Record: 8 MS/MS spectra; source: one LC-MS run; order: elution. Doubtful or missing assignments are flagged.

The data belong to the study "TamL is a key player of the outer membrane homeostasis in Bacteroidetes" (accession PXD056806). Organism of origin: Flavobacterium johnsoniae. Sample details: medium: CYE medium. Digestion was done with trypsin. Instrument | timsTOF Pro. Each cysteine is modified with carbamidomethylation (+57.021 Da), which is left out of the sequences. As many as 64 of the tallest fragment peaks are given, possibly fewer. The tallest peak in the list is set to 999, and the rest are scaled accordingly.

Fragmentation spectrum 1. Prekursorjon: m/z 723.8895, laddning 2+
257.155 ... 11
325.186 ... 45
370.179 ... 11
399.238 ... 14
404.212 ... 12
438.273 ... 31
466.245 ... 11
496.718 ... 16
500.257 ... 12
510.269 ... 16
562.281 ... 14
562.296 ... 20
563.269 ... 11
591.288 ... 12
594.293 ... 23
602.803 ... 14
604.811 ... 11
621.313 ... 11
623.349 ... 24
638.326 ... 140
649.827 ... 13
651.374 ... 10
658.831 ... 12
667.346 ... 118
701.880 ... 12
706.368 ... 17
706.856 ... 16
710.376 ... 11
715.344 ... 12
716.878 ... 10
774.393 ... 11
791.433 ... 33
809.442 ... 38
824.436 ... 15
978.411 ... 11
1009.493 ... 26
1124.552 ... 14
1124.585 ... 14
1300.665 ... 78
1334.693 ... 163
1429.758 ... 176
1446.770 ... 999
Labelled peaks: y3 +EQK at 404.212 | y5 +PH at 638.326 | y7 +SV at 824.436 | y9 +GQ at 1009.493 | y10^2 +N at 562.281 | y12^2 +PL at 667.346 | b4 at 438.273 | b6 +GQ at 623.349 | b7 +S at 710.376 | b8 +V at 809.442 | b12 at 1300.665 | y12-NH3^2 at 658.831 | b8-H2O at 791.433 | p at 1446.770 | int. PLN at 325.186 | int. PLNGQ at 510.269
Possible identities:
1) IPLNGQSVPHEQK (confidence 0.99)
Mass error: +1.2 ppm
Matched intensity: 71%
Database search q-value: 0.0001
Protein: Small ribosomal subunit protein uS5 (rpsE, A0A1J7BX65)
Location: 80-92
Species: Flavobacterium johnsoniae

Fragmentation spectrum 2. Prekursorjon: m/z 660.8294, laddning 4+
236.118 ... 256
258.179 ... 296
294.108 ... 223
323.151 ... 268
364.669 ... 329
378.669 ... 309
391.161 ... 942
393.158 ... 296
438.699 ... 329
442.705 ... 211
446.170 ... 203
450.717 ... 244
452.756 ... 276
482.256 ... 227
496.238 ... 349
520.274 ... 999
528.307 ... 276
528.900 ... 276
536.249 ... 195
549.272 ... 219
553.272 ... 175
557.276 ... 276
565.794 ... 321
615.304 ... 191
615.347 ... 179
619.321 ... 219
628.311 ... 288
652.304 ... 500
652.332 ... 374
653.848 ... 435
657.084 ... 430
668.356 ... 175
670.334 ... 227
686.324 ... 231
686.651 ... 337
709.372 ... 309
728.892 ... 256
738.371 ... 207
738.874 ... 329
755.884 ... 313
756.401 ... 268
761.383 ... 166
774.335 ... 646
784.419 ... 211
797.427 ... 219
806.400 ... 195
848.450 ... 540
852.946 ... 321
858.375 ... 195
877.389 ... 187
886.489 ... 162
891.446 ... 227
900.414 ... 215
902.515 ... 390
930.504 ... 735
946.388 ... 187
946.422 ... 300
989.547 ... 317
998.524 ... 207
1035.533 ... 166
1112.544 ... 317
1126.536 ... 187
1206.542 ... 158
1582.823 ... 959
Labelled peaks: y11^2 at 653.848 | y18^2 at 998.524 | b7^2 at 323.151 | b8 +E at 774.335 | b10 +TA at 946.422 | b8-H2O^2 at 378.669
Possible identities:
1) RGAGSDTETALAGFPHHSINTYLPK (confidence 0.60)

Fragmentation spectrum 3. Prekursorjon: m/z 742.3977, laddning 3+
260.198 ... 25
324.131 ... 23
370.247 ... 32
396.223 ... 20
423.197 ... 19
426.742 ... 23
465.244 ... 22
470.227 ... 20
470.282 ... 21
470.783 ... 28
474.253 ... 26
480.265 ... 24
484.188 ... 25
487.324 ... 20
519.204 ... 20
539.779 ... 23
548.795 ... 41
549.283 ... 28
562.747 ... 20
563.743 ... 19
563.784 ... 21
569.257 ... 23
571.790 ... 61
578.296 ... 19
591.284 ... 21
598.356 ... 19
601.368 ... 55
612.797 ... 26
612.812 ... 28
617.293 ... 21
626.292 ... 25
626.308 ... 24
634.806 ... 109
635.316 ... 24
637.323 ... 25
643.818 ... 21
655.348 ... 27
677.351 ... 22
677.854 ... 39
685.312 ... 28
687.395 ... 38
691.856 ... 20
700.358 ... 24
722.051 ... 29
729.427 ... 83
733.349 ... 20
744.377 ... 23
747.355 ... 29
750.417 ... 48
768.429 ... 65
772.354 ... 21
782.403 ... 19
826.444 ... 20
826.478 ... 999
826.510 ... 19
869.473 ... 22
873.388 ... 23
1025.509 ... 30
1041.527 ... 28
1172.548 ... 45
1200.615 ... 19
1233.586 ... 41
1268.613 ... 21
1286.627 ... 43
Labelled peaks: y6 at 729.427 | y7 +P at 826.478 | y8^2 +I at 470.282 | b11 at 1286.627 | b11^2 at 643.818 | b12^2 +I at 700.358 | b10-H2O^2 at 591.284 | b11-H2O at 1268.613 | b11-H2O^2 at 634.806
Possible identities:
1) LNTSNKHKM[Oxidation]ESIPVCLIPK (confidence 0.60)

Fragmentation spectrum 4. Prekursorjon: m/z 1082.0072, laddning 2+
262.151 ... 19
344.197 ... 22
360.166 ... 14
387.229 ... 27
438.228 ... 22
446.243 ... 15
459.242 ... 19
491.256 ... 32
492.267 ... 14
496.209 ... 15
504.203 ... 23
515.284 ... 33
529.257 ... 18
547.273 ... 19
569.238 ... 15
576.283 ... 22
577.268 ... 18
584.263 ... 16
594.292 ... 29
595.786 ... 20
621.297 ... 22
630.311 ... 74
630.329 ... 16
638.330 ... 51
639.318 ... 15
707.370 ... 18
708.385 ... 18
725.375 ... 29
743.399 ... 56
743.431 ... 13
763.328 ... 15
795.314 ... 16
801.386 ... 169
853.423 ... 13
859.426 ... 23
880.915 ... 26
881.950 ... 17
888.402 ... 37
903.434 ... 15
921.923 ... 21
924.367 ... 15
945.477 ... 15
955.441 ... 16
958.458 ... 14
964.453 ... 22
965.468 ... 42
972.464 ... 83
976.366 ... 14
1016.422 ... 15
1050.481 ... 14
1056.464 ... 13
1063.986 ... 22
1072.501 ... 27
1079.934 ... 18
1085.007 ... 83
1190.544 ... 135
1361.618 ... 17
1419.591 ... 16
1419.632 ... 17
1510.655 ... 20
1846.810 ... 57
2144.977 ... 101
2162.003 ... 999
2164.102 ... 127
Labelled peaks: y2 +SR at 262.151 | y4 +QT at 491.256 | y5 +F at 638.330 | y6 +Y at 801.386 | y7 +Y at 964.453 | y9 +PE at 1190.544 | y9^2 at 595.786 | y11 +DN at 1419.632 | y14^2 +QDI at 888.402 | y15 +A at 1846.810 | b4 at 387.229 | b5 +Q at 515.284 | b6 +D at 630.311 | b7 +I at 743.399 | b9 +DN at 972.464 | b12 +PEY at 1361.618 | y5-NH3 at 621.297 | b7-H2O at 725.375 | b9-NH3 at 955.441 | p-H2O^2 at 1072.501 | p at 2162.003
Possible identities:
1) ITTAQDIDNPEYYFQTSR via the M+1 peak (confidence 0.90)
Matched intensity: 65%

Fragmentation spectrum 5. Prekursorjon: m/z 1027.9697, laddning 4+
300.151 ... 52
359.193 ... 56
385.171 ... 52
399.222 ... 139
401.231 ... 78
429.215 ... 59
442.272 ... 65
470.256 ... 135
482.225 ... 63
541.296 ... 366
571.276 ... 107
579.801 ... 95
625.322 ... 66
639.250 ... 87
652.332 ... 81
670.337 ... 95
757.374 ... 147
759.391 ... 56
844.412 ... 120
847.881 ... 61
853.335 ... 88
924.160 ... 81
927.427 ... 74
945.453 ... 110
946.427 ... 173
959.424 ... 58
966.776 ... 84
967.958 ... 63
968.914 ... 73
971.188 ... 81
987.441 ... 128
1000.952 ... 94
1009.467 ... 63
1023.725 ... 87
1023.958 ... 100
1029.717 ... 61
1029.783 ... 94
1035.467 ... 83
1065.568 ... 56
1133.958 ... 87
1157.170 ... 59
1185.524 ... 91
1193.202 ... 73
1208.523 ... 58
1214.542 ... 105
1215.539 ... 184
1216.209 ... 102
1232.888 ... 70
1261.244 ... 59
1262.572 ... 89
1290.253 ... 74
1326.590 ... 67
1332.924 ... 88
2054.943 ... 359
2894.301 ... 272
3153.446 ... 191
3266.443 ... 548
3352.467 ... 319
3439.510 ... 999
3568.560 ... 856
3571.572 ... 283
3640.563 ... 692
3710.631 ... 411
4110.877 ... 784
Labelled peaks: y3 +DPK at 359.193 | y31 at 3352.467 | y32 +S at 3439.510 | y33 +E at 3568.560 | y35 +AA at 3710.631 | y36^3 +A at 1261.244 | b4 at 399.222 | b5 +A at 470.256 | b6 +A at 541.296 | b7 +E at 670.337 | b8 +S at 757.374 | b9 +S at 844.412 | b10 +D at 959.424 | y6-NH3^2 at 300.151 | b7-H2O at 652.332 | b20-H2O^2 at 968.914 | p-NH3^4 at 1023.725
Possible identities:
1) LDVAAAESSDAWNNAGTGHSAFCELNYTPEKADGSIDPK (confidence 0.60)

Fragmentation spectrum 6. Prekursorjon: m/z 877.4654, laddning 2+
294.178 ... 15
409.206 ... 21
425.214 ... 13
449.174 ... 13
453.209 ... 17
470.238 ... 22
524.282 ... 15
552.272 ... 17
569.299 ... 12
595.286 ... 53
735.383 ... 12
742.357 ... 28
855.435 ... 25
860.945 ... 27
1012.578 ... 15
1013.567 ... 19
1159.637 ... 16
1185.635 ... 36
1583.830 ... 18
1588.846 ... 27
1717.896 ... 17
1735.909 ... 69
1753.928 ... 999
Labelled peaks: y2 +KF at 294.178 | y3 +D at 409.206 | y4 +W at 595.286 | y5 +F at 742.357 | y6 +L at 855.435 | y9 +TTK at 1185.635 | y12^2 +NAV at 735.383 | y13 +N at 1583.830 | b5 at 470.238 | b6 +V at 569.299 | b10 at 1012.578 | b11 +F at 1159.637 | b14 +WDK at 1588.846 | b5-NH3 at 453.209 | b6-NH3 at 552.272 | p at 1753.928
Possible identities:
1) LGNNAVTTKLFWDKF (confidence 0.99)
Mass error: -2.1 ppm
Matched intensity: 89%
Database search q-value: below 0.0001
Protein: RagB/SusD domain protein (Fjoh_0404, A5FMX2)
Location: 474-488
Species: Flavobacterium johnsoniae

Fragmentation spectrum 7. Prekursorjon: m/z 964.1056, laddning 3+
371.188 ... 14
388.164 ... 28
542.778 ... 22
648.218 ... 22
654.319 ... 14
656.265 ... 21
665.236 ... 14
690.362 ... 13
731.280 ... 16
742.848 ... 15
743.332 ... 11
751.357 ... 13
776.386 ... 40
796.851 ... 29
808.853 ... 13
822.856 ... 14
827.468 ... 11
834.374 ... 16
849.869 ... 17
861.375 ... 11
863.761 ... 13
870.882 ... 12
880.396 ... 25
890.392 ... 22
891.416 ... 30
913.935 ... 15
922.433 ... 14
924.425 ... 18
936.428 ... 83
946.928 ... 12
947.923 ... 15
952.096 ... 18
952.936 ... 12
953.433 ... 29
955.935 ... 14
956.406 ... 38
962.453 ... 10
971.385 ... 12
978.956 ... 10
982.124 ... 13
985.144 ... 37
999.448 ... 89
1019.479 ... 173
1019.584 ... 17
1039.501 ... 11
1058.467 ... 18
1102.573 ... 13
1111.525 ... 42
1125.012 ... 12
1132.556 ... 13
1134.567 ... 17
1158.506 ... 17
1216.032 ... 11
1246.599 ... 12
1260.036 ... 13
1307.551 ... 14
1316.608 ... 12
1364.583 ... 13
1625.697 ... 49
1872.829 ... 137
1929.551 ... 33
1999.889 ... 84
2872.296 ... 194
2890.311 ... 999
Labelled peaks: y7 at 776.386 | y8 +D at 891.416 | y9 +A at 962.453 | y10 +G at 1019.479 | y11 +I at 1132.556 | y12 +N at 1246.599 | y14^2 +WC at 796.851 | y15^2 +E at 861.375 | b10 at 999.448 | b14^2 at 742.848 | b15^2 +C at 822.856 | b17^2 +NI at 936.428 | b19 +GA at 1999.889 | b22^2 +DSN at 1158.506 | b16-H2O^2 at 870.882 | b18-H2O^2 at 955.935 | b18-NH3^2 at 956.406 | b25-NH3^2 at 1307.551 | p at 2890.311 | int. CNI at 388.164
Possible identities:
1) GHEGFLGDSVLGEWCNIGADSNNSNLK (confidence 0.90)
Mass error: -1.3 ppm
Matched intensity: 62%
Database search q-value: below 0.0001

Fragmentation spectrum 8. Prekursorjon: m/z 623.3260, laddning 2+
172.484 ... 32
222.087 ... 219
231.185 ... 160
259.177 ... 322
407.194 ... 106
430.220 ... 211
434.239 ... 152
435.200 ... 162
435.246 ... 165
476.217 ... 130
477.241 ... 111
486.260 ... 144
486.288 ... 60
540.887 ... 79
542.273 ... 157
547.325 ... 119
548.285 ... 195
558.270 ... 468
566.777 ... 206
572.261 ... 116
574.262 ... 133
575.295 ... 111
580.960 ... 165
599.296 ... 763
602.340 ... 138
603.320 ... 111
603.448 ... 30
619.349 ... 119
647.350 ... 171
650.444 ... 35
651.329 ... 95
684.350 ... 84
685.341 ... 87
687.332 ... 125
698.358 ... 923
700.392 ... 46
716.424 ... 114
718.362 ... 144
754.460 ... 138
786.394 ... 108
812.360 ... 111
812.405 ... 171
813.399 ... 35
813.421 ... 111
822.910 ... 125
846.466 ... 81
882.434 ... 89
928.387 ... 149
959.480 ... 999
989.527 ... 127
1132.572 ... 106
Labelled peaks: y3 +WTK at 434.239 | y4 +N at 548.285 | y5 +H at 685.341 | y6 +K at 813.421 | b6 at 698.358 | b7 +N at 812.405
Possible identities:
1) SMITKHNWTK (confidence 0.90)
Mass error: +3.1 ppm
Matched intensity: 18%
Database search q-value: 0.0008
Protein: Biotin synthase (bioB, A0A1J7CCR4)
Location: 2-11
Species: Flavobacterium johnsoniae